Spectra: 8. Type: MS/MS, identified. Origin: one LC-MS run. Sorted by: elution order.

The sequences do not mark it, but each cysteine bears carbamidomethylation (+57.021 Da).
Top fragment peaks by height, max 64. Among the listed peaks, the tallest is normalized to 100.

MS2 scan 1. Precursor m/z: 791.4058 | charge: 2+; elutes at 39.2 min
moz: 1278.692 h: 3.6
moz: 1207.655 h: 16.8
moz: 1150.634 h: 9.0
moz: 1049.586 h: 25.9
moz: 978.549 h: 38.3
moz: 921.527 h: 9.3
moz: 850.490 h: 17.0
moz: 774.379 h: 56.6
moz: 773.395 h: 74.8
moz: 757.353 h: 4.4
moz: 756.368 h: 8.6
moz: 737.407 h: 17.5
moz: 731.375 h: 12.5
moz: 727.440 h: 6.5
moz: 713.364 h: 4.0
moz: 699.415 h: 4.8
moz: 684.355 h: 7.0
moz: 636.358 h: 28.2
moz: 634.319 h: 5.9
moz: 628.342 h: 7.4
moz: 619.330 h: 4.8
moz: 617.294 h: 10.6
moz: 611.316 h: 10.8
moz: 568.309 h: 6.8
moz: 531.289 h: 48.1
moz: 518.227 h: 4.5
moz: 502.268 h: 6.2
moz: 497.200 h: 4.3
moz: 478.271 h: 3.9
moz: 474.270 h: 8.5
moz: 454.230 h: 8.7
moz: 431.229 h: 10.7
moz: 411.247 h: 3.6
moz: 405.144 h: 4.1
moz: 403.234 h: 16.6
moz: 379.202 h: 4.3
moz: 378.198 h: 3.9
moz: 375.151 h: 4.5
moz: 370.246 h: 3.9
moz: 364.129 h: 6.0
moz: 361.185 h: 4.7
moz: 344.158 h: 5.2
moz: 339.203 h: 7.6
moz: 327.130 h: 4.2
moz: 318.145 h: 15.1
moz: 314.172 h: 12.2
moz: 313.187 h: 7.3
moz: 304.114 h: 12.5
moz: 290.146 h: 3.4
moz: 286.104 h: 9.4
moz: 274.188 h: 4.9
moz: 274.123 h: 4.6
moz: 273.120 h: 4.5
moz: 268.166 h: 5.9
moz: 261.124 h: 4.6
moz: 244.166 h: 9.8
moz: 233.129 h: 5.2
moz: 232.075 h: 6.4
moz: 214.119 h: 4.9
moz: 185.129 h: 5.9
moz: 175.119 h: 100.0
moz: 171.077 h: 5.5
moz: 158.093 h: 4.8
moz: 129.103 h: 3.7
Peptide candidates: {"STDAGTAGALTPQHVR": "high, 99%"}
Theoretical neutral mass: 1580.7907 Da
Error: +4.0 ppm
Matched intensity: 42%
Order not shown by the fragments: S1-D3, P12-Q13
Assigned peaks:
175.119	y1
978.549	y9
636.358	y5
1049.586	y10
737.407	y6
850.490	y7
1207.655	y12
304.114	b3
286.104	b3-H2O
921.527	y8
1150.634	y11
313.187	internal-AGAL
185.129	internal-AL
171.077	b2-H2O
274.188	y2
619.330	y5-NH3
158.093	y1-NH3
375.151	b4
411.247	y3
1278.692	y13

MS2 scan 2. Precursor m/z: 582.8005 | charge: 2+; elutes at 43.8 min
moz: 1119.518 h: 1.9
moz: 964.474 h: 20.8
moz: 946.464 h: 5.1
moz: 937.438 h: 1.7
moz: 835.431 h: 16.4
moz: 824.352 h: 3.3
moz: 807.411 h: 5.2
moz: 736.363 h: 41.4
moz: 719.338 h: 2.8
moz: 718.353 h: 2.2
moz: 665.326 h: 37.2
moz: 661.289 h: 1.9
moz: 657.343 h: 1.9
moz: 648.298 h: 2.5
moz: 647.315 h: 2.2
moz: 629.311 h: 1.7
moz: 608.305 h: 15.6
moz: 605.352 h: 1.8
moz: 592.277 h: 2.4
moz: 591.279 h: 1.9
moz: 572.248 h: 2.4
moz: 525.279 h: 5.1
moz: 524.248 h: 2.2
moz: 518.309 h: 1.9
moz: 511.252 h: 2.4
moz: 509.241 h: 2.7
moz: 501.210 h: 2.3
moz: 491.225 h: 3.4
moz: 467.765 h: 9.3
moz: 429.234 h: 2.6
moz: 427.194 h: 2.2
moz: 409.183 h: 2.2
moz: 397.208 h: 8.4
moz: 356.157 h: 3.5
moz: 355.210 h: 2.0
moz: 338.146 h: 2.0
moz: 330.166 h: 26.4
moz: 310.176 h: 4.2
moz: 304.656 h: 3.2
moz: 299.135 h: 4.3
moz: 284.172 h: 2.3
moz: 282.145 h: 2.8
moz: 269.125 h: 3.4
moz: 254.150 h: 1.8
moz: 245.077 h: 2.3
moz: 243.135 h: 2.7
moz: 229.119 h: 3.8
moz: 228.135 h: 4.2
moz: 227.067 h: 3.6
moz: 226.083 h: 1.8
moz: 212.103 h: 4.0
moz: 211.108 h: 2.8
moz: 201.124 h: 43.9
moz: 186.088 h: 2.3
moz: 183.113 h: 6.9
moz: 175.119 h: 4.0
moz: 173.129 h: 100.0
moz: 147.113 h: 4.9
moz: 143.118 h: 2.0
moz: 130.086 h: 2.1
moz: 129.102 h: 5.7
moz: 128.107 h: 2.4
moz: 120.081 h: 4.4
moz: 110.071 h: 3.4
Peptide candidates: {"SIEVAGPNSYK": "high, 99%"}
Theoretical neutral mass: 1163.5823 Da
Error: +3.6 ppm
Matched intensity: 81%
Order not shown by the fragments: S1-I2
Assigned peaks:
173.129	a2
201.124	b2
736.363	y7
665.326	y6
330.166	b3
964.474	y9
835.431	y8
608.305	y5
397.208	y3
183.113	b2-H2O
129.102	y1-H2O
946.464	y9-H2O
147.113	y1
299.135	internal-PNS
310.176	y2
228.135	internal-VAG
212.103	internal-PN
229.119	internal-EV
356.157	internal-GPNS
269.125	internal-GPN
304.656	y5++
719.338	y7-NH3
211.108	internal-EV-H2O
243.135	internal-IE
429.234	b4
648.298	y6-NH3
511.252	y4
647.315	y6-H2O
718.353	y7-H2O
130.086	y1-NH3
591.279	y5-NH3

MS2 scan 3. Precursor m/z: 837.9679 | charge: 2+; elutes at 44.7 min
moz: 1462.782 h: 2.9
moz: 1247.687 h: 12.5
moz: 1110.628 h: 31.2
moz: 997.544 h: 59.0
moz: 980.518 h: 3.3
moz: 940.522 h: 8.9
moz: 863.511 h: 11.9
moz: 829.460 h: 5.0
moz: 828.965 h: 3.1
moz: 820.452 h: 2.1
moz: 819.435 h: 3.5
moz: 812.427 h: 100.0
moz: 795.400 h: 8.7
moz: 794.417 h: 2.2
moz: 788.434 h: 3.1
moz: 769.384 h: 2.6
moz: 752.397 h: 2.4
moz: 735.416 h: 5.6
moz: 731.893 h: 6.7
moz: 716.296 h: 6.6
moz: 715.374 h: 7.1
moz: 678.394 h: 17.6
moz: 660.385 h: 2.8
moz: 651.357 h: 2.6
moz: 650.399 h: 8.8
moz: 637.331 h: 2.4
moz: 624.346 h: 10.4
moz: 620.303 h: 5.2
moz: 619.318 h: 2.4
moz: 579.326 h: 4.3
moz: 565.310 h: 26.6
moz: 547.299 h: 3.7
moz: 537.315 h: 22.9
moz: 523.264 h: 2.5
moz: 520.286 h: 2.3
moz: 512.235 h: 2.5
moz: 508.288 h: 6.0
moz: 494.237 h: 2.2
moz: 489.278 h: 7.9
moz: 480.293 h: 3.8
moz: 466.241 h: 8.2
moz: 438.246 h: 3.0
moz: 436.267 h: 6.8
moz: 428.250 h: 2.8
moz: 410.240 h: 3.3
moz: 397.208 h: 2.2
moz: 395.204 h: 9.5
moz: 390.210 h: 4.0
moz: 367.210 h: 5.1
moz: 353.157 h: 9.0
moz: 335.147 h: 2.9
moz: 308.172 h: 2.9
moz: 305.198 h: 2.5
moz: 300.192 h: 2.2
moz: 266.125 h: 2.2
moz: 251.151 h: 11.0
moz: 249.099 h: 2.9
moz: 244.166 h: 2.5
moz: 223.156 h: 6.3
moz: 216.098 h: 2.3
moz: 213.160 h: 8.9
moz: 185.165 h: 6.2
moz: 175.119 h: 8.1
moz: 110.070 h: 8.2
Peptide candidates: {"VLSQHLGKPPEVTNR": "high, 99%"}
Theoretical neutral mass: 1673.9213 Da
Error: -0.0 ppm
Matched intensity: 85%
Order not shown by the fragments: P10-E11, T13-N14
Assigned peaks:
812.427	y7
997.544	y9
1110.628	y10
565.310	b5
537.315	a5
678.394	b6
1247.687	y11
863.511	b8
251.151	internal-HL
624.346	y11++
353.157	internal-SQH
213.160	b2
940.522	y8
650.399	a6
795.400	y7-NH3
110.070	H immonium
466.241	internal-LSQH
175.119	y1
489.278	y4
715.374	y6
436.267	internal-HLGK
731.893	y13++
223.156	internal-HL-CO
185.165	a2
735.416	b7
829.460	precursor-NH3++
390.210	y3
547.299	b5-H2O
410.240	b4-H2O
980.518	y9-NH3
788.434	y14++
828.965	precursor-H2O++
335.147	internal-SQH-H2O
308.172	internal-HLG
1462.782	y13
428.250	b4
660.385	b6-H2O
216.098	internal-SQ
300.192	b3
794.417	y7-H2O
266.125	internal-QH

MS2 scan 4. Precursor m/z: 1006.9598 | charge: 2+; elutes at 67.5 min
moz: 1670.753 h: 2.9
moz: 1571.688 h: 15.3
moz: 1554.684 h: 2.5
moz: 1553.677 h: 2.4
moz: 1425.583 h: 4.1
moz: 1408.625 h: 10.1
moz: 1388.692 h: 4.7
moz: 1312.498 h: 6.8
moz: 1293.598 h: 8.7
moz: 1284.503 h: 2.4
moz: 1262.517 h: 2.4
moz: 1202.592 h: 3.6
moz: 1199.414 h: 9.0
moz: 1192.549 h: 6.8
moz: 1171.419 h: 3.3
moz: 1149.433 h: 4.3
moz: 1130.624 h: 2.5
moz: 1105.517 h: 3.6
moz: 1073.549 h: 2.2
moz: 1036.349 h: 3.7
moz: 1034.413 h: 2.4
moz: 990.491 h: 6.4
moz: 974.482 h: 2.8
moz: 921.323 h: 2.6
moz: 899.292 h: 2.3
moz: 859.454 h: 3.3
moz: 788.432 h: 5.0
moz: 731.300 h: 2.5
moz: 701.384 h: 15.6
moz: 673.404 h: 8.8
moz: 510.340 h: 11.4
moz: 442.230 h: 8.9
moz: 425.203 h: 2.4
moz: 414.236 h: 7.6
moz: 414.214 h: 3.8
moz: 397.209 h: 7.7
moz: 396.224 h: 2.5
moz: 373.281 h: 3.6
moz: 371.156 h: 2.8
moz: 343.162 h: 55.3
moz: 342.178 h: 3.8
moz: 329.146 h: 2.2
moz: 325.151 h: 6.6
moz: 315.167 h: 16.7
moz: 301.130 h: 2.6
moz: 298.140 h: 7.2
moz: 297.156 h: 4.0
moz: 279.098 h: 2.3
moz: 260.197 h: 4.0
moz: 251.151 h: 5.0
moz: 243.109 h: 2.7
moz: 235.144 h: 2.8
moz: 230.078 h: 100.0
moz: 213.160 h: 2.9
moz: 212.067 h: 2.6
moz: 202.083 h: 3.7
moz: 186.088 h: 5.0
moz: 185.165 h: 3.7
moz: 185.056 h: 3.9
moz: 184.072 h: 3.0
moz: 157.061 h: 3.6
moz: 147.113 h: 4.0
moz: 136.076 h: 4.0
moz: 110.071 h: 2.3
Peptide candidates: {"NN[Deamidated]LVYDTSDSDDYHLLK": "fairly high, 85%", "N[Deamidated]NLVYDTSDSDDYHLLK": "very low, 15%"}
These differ only in where the modification sits.
Theoretical neutral mass: 2011.9011 Da
Error: +2.0 ppm
Matched intensity: 71%
Order not shown by the fragments: N1-N2, S10-D11
Assigned peaks for the first candidate:
230.078	b2
343.162	b3
315.167	a3
1571.688	y13
510.340	y4
1408.625	y12
442.230	b4
673.404	y5
1293.598	y11
414.236	a4
1192.549	y10
325.151	b3-H2O
990.491	y8
788.432	y6
251.151	internal-HL
147.113	y1
260.197	y2
136.076	Y immonium
414.214	internal-YHL
202.083	a2
185.165	internal-LV-CO
1105.517	y9
373.281	y3
1670.753	y14
213.160	internal-LV
301.130	internal-YH
212.067	b2-H2O
1554.684	y13-H2O isotope
1553.677	y13-H2O
425.203	b4-NH3
279.098	internal-YD
110.071	H immonium

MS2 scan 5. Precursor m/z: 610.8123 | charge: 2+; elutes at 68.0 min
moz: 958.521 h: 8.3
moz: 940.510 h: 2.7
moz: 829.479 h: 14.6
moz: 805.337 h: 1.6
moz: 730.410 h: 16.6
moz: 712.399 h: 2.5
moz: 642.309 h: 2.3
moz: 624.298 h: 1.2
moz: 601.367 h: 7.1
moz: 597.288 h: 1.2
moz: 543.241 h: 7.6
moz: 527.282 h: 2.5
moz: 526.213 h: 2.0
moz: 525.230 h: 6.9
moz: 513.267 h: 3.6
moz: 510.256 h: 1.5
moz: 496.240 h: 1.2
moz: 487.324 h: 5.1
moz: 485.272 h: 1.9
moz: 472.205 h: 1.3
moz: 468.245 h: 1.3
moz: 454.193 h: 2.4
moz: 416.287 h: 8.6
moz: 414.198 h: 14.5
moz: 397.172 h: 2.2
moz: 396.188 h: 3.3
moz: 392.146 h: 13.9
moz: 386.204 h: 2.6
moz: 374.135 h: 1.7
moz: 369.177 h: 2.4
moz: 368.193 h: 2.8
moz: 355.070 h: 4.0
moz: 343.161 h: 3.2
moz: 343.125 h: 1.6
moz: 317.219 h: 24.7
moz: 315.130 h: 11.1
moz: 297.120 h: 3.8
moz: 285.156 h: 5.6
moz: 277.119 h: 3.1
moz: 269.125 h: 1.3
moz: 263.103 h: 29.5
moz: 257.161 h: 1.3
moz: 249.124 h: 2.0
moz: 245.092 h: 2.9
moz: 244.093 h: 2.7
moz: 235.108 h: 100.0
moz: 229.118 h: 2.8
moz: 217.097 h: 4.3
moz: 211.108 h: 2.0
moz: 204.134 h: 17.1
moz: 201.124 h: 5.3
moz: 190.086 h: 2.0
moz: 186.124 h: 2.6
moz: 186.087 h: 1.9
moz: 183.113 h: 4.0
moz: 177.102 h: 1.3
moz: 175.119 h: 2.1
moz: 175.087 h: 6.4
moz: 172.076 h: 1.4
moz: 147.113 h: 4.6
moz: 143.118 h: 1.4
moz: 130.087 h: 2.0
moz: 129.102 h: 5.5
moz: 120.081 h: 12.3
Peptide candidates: {"DFEVENAVLGK": "high, 99%"}
Theoretical neutral mass: 1219.6085 Da
Error: +1.3 ppm
Matched intensity: 81%
Order not shown by the fragments: D1-F2
Assigned peaks:
235.108	a2
263.103	b2
317.219	y3
204.134	y2
730.410	y7
829.479	y8
414.198	internal-VENA
392.146	b3
120.081	F immonium
315.130	internal-ENA
416.287	y4
958.521	y9
601.367	y6
285.156	internal-NAV
129.102	y1-H2O
201.124	internal-EV-CO
487.324	y5
147.113	y1
297.120	internal-ENA-H2O
343.161	internal-VEN
277.119	internal-FE
245.092	b2-H2O
229.118	internal-EV
244.093	internal-EN
940.510	y9-H2O
186.124	y2-H2O
712.399	y7-H2O
130.087	y1-NH3
211.108	internal-EV-H2O
249.124	internal-FE-CO
186.087	internal-NA
374.135	b3-H2O
805.337	b7
472.205	internal-EVEN

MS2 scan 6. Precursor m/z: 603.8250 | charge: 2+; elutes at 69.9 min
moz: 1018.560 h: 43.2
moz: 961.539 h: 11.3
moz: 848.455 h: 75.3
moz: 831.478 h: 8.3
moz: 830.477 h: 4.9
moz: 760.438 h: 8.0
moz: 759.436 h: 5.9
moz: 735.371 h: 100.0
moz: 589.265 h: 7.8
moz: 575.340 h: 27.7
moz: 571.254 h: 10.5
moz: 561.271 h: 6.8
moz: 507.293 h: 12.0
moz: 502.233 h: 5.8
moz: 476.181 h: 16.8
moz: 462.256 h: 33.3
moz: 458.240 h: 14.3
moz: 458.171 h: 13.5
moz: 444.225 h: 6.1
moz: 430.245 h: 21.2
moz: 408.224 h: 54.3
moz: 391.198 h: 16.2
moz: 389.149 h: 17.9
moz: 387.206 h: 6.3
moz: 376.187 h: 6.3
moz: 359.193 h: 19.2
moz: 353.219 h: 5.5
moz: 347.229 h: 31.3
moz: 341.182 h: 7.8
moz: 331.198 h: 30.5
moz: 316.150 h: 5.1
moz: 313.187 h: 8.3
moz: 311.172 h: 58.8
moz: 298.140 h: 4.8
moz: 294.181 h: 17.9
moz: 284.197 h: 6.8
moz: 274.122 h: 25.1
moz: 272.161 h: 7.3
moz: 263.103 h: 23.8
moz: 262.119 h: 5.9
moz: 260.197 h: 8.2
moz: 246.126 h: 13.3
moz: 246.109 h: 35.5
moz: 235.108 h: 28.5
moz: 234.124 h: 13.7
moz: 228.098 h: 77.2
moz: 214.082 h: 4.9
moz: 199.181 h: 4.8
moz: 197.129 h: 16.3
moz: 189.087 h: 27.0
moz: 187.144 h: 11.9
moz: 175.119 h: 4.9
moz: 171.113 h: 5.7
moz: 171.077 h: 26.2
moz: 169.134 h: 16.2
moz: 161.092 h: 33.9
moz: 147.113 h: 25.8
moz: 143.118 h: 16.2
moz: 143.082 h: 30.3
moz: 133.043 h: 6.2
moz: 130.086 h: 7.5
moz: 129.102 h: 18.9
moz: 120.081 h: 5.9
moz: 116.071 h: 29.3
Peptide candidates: {"STGLICIDSLK": "high, 99%"}
Theoretical neutral mass: 1205.6326 Da
Error: +2.4 ppm
Matched intensity: 62%
Order not shown by the fragments: S1-T2
Assigned peaks:
735.371	y6
228.098	b3-H2O
848.455	y7
1018.560	y9
246.109	b3
161.092	a2
462.256	y4
347.229	y3
331.198	a4
575.340	y5
189.087	b2
171.077	b2-H2O
147.113	y1
274.122	internal-IC
359.193	b4
129.102	y1-H2O
389.149	internal-CID
476.181	internal-CIDS
143.118	internal-GL-CO
246.126	internal-IC-CO
961.539	y8
260.197	y2
341.182	b4-H2O
130.086	y1-NH3
272.161	internal-TGL
284.197	internal-GLI
387.206	internal-LIC
133.043	C(cam) immonium
444.225	internal-GLIC
502.233	internal-ICID
171.113	internal-GL
316.150	internal-IDS
298.140	internal-IDS-H2O

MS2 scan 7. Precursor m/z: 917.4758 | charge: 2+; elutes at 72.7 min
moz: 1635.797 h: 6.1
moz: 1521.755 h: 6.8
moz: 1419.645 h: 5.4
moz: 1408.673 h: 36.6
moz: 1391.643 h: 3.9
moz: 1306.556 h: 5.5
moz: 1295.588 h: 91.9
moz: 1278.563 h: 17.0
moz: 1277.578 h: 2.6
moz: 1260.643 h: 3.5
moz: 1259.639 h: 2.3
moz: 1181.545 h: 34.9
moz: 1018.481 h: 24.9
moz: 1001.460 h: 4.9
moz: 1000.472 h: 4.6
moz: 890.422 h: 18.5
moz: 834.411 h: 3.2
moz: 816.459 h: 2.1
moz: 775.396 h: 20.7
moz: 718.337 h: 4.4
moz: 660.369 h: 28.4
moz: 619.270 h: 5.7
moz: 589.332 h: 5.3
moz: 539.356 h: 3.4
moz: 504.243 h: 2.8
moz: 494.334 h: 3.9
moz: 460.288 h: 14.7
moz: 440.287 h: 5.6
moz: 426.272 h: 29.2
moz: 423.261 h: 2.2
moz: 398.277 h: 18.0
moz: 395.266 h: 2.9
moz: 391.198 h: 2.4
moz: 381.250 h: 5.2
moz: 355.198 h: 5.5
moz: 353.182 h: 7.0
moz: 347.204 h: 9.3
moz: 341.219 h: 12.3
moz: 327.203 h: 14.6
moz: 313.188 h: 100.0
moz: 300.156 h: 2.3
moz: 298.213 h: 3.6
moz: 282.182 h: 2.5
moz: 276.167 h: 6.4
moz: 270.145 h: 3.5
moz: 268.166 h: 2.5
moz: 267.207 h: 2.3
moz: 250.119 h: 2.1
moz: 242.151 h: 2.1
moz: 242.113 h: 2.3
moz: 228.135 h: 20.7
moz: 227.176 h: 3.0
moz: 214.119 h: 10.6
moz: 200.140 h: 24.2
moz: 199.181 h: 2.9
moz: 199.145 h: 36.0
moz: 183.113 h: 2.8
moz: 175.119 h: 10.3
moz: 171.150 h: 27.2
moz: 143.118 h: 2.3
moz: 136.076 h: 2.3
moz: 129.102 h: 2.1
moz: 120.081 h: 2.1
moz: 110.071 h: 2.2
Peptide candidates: {"VVNLINYQDDAELATR": "high, 99%"}
Theoretical neutral mass: 1832.9268 Da
Error: +5.6 ppm
Matched intensity: 88%
Order not shown by the fragments: none
Assigned peaks:
313.188	b3
1295.588	y11
1408.673	y12
199.145	b2
1181.545	y10
426.272	b4
660.369	y6
171.150	a2
1018.481	y9
200.140	internal-NL-CO
775.396	y7
228.135	internal-NL
890.422	y8
398.277	a4
1278.563	y11-NH3
460.288	y4
327.203	internal-VNL
341.219	internal-NLI
214.119	internal-VN
175.119	y1
347.204	y3
1521.755	y13
276.167	y2
1635.797	y14
440.287	internal-VNLI
589.332	y5
1001.460	y9-NH3
1000.472	y9-H2O
1391.643	y12-NH3
539.356	b5
227.176	internal-LI
199.181	internal-LI-CO
1277.578	y11-H2O
391.198	internal-INY
136.076	Y immonium
816.459	b7

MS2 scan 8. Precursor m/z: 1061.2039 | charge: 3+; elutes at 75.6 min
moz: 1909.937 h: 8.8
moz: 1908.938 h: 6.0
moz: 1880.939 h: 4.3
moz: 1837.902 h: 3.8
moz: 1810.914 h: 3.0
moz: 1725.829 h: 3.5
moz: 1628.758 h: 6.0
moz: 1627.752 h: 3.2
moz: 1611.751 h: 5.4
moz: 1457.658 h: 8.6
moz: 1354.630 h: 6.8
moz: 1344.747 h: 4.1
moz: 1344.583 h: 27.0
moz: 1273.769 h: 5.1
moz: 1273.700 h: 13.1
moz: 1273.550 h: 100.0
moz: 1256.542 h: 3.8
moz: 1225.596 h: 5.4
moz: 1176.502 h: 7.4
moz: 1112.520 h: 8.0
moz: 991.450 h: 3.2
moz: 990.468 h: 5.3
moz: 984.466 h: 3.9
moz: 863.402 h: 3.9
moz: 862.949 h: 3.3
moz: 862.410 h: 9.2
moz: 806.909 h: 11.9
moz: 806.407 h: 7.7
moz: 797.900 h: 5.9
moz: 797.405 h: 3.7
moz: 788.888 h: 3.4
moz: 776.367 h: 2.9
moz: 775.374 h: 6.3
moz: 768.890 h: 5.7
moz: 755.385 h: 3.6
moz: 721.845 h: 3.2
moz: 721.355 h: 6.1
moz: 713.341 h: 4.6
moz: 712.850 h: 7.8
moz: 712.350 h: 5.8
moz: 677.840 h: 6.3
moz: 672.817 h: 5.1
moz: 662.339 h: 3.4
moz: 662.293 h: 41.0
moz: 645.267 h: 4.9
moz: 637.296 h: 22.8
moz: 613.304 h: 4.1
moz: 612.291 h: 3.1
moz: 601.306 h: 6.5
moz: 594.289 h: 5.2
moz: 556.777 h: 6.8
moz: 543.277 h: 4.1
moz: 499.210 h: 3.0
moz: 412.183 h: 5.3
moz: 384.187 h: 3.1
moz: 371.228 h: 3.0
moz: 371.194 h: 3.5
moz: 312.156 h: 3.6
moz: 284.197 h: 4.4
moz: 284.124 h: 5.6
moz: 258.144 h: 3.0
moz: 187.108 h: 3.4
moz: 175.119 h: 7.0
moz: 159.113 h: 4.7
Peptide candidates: {"SVGNSRPTGQQLESLGLLAPGEQSLPCTER": "fairly high, 90%"}
Theoretical neutral mass: 3180.5833 Da
Error: +2.1 ppm
Matched intensity: 43%
Order not shown by the fragments: S1-V2, G3-R6, P7-Q11, L12-E13, L15-G16, P20-E22, P26-E29
Assigned peaks:
662.293	y5
637.296	y11++
806.909	b16++ isotope
862.410	y7
712.850	b14-H2O++ isotope
806.407	b16++
175.119	y1
556.777	b11++
601.306	b6
677.840	b13++
775.374	y6
721.355	b14++
797.900	b16-NH3++
712.350	b14-H2O++
768.890	b15-H2O++
284.124	internal-PGE
412.183	internal-PGEQ
990.468	y8
672.817	y12++
645.267	y5-NH3
159.113	a2
284.197	internal-LGL
797.405	b16-H2O++
371.194	internal-QLE
187.108	b2
862.949	b17++
384.187	internal-PTGQ
371.228	internal-SLGL
1810.914	y17-NH3
258.144	internal-SLG

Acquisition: The biological source of the sample is Homo sapiens. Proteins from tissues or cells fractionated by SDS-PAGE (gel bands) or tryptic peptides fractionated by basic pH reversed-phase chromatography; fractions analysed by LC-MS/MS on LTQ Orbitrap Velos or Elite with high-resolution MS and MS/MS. Sample details: clinical group: histologically normal; time: fetal; material: placenta; extract: basic reversed-phase peptide fractionation; method: basic reversed-phase fractionation, LTQ Orbitrap Elite; fraction: 20. Note that fragmentation was by HCD.